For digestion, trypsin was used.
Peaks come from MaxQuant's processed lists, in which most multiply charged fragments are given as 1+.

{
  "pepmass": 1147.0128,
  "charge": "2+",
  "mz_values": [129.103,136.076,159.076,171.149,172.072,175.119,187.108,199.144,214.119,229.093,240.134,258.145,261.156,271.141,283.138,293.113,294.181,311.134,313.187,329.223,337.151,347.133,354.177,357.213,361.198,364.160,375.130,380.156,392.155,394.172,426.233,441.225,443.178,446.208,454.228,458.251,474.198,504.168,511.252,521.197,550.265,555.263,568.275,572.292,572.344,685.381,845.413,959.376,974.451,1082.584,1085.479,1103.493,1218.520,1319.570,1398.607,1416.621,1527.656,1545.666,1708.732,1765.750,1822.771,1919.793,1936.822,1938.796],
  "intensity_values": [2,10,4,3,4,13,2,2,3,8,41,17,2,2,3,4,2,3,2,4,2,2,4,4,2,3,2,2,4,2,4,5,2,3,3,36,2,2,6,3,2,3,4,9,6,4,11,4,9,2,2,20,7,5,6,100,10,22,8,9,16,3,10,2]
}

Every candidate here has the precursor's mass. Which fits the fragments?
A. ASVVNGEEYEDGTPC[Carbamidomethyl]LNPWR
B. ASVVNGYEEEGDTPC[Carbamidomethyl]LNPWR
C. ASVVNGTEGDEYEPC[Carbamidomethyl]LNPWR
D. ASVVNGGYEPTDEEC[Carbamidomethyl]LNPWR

D, sequence ASVVNGGYEPTDEEC[Carbamidomethyl]LNPWR. Matching b and y ions: 12 for A, 12 for B, 12 for C and 19 for D.

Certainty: 99%
Fragment ions:
- 136.076: imm Y
- 159.076: b2
- 171.149: internal-VV-28
- 172.072: internal-NG
- 175.119: y1
- 187.108: internal-SV
- 199.144: internal-VV
- 214.119: internal-VN
- 229.093: internal-NGG
- 240.134: b3-18
- 258.145: b3
- 271.141: internal-VNG
- 293.113: internal-YE
- 313.187: internal-VVN
- 357.213: b4
- 361.198: y2
- 392.155: internal-NGGY
- 441.225: y3-17
- 443.178: internal-EPTD
- 454.228: b5-17
- 458.251: y3
- 511.252: b6-17
- 555.263: y4-17
- 568.275: b7-17
- 572.292: y4
- 685.381: y5
- 845.413: y6
- 974.451: b10
- 1085.479: y8-18
- 1103.493: y8
- 1218.520: y9
- 1319.570: b13
- 1398.607: y11-18
- 1416.621: y11
- 1527.656: y12-18
- 1545.666: y12
- 1708.732: y13
- 1765.750: y14
- 1822.771: y15
- 1919.793: y16-17
- 1936.822: y16